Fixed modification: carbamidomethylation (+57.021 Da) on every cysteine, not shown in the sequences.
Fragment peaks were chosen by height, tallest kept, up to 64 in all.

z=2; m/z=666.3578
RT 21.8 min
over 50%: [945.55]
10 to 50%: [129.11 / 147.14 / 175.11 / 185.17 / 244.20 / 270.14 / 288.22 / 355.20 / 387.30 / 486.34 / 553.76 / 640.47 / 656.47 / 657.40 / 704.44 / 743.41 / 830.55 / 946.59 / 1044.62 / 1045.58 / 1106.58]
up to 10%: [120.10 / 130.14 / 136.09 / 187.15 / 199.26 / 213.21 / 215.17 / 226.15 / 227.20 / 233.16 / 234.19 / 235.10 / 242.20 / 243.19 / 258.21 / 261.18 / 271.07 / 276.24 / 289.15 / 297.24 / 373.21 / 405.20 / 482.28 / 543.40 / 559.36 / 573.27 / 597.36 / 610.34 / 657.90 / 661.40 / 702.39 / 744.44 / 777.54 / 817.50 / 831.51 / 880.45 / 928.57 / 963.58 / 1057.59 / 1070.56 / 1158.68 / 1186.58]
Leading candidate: SSLVDSSGIIEPK (99%)
Calculated mass: 1330.6980 Da | Precursor mass error: +2.3 ppm | Intensity explained: 60% | Backbone bonds with an ion: 9 of 12 | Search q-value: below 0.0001 | Source protein: DNA polymerase II large subunit (polC, A9A3Z0)
Fragment matches: 244.20 (y2) | 373.21 (y3) | 486.34 (y4) | 656.47 (y6) | 743.41 (y7) | 830.55 (y8) | 945.55 (y9) | 1044.62 (y10) | 175.11 (b2) | 288.22 (b3) | 387.30 (b4) | 129.11 (y1-H2O) | 226.15 (y2-H2O) | 355.20 (y3-H2O) | 928.57 (y9-NH3) | 270.14 (b3-H2O) | 1070.56 (b11-H2O) | 147.14 (y1 or a2) | 744.44 (y7 iso1) | 831.51 (y8 iso1) | 946.59 (y9 iso1) | 1045.58 (y10 iso1)

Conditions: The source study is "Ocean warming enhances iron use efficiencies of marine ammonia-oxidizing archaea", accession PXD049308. The sample analysed here came from Nitrosopumilus maritimus SCM1. Conditions of this sample: strain: SCM1; material: whole cells; medium: trace metal clean medium with 1 mM ammonia. The peptides result from digestion with trypsin. Spectra from Orbitrap Fusion. Fragment m/z values are accurate only to about 0.5.